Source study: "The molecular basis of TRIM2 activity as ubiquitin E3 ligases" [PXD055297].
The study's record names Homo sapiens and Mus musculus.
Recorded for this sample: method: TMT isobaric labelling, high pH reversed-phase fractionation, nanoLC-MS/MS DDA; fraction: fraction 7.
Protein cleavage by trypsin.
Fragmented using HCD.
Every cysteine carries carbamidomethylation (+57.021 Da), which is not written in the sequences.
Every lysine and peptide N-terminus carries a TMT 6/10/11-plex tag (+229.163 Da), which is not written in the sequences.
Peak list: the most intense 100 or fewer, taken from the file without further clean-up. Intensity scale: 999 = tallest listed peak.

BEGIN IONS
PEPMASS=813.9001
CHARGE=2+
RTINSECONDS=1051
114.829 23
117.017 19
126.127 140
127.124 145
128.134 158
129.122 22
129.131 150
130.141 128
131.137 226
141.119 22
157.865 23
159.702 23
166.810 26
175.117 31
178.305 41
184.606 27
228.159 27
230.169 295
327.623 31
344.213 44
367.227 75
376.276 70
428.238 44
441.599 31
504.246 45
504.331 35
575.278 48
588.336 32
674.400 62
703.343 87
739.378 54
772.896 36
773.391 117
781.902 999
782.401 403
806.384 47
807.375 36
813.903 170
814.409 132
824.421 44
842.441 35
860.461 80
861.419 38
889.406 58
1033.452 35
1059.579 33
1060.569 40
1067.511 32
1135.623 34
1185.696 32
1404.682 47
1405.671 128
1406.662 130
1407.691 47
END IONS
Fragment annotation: 376.276 = y1 +K; 344.213 = b1 +N; 504.246 = b2 +C; 575.278 = b3 +A; 703.343 = b4 +Q; 889.406 = b6 +GE; 1033.452 = b8 +GS; 674.400 = y5-CH4SO; 781.902 = parent-CH4SO++; 813.903 = parent++; 230.169 = cleaved tag; 126.127 = reporter; 127.124 = reporter; 128.134 = reporter; 129.131 = reporter; 130.141 = reporter; 131.137 = reporter; 782.401 = parent-CH4SO++ iso1; 814.409 = parent++ iso1
Hits:
#1 NCAQGEGSM[Oxidation]AK 0.90
PTMs: oxidation on M9
Formula: C59[13C]8H113N17[15N]2O23S2
Monoisotopic mass: 1625.7907 Da
Cleavages seen: 7 of 10
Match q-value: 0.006